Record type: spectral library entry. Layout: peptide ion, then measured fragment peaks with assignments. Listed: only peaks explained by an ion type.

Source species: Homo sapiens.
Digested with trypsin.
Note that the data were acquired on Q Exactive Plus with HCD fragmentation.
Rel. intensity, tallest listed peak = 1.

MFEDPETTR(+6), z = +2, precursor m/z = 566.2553
```text
120.081=0.20 imm F
181.140=0.05 y1
199.108=0.06 internal PE-CO
227.103=0.04 internal PE
249.124=0.06 internal FE-CO
251.121=0.72 a2
277.119=0.05 internal FE
279.116=0.16 b2
305.168=0.07 y5++
383.233=0.05 y3
392.147=0.07 internal FED
408.157=0.03 b3
609.330=1.00 y5
724.359=0.18 y6
835.387=0.07 y7-H2O
853.401=0.36 y7
1000.470=0.18 y8
```
Assignment confidence: 99%

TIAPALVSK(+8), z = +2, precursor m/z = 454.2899
```text
137.117=0.06 y1-H2O
155.127=0.05 y1
187.144=1.00 a2
197.128=0.10 b2-H2O
215.139=0.29 b2
240.134=0.04 internal APA
242.160=0.06 y2
282.182=0.12 internal IAP
286.177=0.04 b3
311.705=0.07 y6++
341.226=0.08 y3
353.219=0.07 internal IAPA
381.249=0.08 internal PALV
525.348=0.05 y5
622.402=0.25 y6
693.439=0.32 y7
```
Assignment confidence: 99%

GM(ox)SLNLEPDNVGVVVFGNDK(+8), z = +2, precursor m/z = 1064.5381
```text
205.064=0.10 b2
274.087=0.15 b3-H2O
292.096=0.29 b3
315.168=0.12 internal SLN
441.220=0.22 y4
502.196=0.12 b5-NH3
588.286=0.39 y5
615.288=0.09 b6-NH3
632.311=0.11 b6
687.358=0.35 y6
744.330=0.11 b7-NH3
761.349=0.09 b7
786.425=0.23 y7
925.477=0.17 y9-NH3
942.526=0.25 y9
1367.712=1.00 y13
1496.770=0.24 y14
1723.864=0.11 y16
```
Assignment confidence: 90%

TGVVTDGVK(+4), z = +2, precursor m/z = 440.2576
```text
129.102=0.18 internal GV-CO
131.082=0.32 a2
133.127=0.07 y1-H2O
134.111=0.07 y1-NH3
141.067=0.02 b2-H2O
151.138=0.23 y1
157.097=0.06 internal GV
159.077=0.70 b2
171.150=0.18 internal VV-CO
199.145=0.06 internal VV
201.124=0.04 internal VT
217.082=0.03 internal TD
230.150=0.03 a3
240.135=0.05 b3-H2O
250.206=0.07 y2
256.167=0.03 internal GVV
258.145=0.25 b3
272.125=0.02 internal DGV
274.103=0.12 internal TDG
307.228=0.38 y3
316.151=0.02 internal VTD
357.215=0.02 b4
373.173=0.21 internal VTDG
422.255=0.16 y4
505.296=0.05 y5-H2O
523.303=0.63 y5
604.364=0.07 y6-H2O
622.371=1.00 y6
721.443=0.24 y7
778.462=0.37 y8
```
Assignment confidence: 99%

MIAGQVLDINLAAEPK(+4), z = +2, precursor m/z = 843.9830
```text
186.087=0.11 internal GQ
201.123=0.08 internal LD-CO
217.137=1.00 a2
229.121=0.05 internal LD
242.151=0.06 internal IAG
245.132=0.44 b2
248.191=0.26 y2
257.125=0.29 internal AGQ
298.140=0.10 internal AEP
316.170=0.13 b3
356.195=0.10 internal AGQV
359.223=0.06 y3-H2O
369.178=0.12 internal AAEP
370.213=0.07 internal IAGQ
448.272=0.08 y4
501.248=0.10 b5
519.311=0.12 y5
583.296=0.06 b6-NH3
600.324=0.07 b6
746.442=0.14 y7
859.525=0.14 y8
974.548=0.30 y9
1087.630=0.52 y10
1186.702=0.33 y11
1371.788=0.17 y13
1442.825=0.18 y14
```
Assignment confidence: 90%

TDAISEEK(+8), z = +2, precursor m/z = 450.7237
```text
102.055=0.11 imm E
137.116=0.12 y1-H2O
155.128=0.15 y1
157.134=0.12 internal AI-CO
185.128=0.12 internal AI
189.087=0.47 a2
199.072=0.07 b2-H2O
217.082=1.00 b2
266.160=0.26 y2-H2O
272.163=0.06 internal AIS
284.169=0.30 y2
288.118=0.40 b3
346.126=0.11 internal SEE
482.237=0.11 y4-H2O
500.245=0.71 y4
613.327=0.41 y5
684.368=0.67 y6
782.362=0.09 y7-NH3
799.401=0.33 y7
```
Assignment confidence: 99%